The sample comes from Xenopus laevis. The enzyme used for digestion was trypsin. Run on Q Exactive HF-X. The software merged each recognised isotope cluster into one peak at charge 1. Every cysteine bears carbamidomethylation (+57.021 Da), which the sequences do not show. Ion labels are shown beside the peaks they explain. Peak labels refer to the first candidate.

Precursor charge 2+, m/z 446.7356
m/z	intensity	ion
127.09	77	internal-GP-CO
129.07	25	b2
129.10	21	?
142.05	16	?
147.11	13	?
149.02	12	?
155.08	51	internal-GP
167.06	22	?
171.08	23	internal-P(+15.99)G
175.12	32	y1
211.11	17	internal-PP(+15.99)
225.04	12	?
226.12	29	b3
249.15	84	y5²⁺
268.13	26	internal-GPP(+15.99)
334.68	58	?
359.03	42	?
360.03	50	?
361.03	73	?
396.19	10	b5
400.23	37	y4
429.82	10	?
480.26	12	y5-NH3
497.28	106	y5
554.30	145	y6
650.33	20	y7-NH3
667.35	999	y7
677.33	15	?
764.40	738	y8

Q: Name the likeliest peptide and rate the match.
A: AGPP(+15.99)GPPGAR
Reliability: 90%

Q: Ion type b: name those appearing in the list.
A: b2, b3 and b5.

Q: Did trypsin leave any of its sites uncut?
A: Zero missed sites.